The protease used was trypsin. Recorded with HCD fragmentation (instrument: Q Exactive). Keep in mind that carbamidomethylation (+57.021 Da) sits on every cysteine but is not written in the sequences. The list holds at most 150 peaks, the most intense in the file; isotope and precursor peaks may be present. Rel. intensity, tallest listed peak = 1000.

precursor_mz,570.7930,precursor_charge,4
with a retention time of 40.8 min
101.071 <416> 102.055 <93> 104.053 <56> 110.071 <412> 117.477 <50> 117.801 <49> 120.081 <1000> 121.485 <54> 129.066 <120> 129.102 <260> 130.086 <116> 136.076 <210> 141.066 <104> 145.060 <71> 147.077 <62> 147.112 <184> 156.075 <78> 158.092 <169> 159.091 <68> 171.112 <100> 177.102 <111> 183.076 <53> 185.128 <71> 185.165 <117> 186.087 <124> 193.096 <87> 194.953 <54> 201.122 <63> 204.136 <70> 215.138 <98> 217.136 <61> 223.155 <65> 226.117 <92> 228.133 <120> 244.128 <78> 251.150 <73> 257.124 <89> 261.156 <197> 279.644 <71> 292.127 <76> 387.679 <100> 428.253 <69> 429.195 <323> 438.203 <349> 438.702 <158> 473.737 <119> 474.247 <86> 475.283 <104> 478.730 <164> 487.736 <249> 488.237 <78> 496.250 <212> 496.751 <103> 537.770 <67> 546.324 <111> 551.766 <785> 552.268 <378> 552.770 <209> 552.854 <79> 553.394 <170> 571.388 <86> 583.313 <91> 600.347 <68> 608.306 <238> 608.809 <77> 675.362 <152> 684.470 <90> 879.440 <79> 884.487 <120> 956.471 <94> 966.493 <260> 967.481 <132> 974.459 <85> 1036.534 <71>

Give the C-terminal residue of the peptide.
Lysine (K).

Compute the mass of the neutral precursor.
The value is 2279.143 Da, the product of (m/z − 1.00728) and 4.

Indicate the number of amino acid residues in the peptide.
A total of 21 residues.

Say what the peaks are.
147.11 -> y1 +K, 261.16 -> y2 +N, 475.28 -> y4 +TI, 546.32 -> y5 +A, 675.36 -> y6 +E, 879.44 -> y8 +GF, 966.49 -> y9 +S, 251.15 -> b2 +HL, 226.12 -> b4++ +AE, 387.68 -> b7++ +HAD, 438.20 -> b8++ +T, 974.46 -> b9 +V, 487.74 -> b9++, 551.77 -> b10++ +Q, 608.31 -> b11++ +L, 129.10 -> y1-H2O, 130.09 -> y1-NH3, 244.13 -> y2-NH3, 429.20 -> b8-H2O++, 956.47 -> b9-H2O, 478.73 -> b9-H2O++, 223.16 -> a2, 145.06 -> int. SG, 185.13 -> int. LA, 201.12 -> int. TV, 215.14 -> int. TI, 228.13 -> int. VQ, 292.13 -> int. SGF, 101.07 -> Q immonium, 102.06 -> E immonium, 110.07 -> H immonium, 120.08 -> F immonium, 438.70 -> b8++ isotope, 488.24 -> b9++ isotope, 552.27 -> b10++ isotope, 552.77 -> b10++ 2nd isotope, 608.81 -> b11++ isotope

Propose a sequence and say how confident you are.
HLAEHADTVQLVSGFEATINK [99%]

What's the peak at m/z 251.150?
That peak, m/z 251.150, is b2: the first 2 residues (HL), charge 1+.

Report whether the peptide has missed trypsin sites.
Missed sites: 0.

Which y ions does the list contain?
y1, y2, y4, y5, y6, y8 and y9.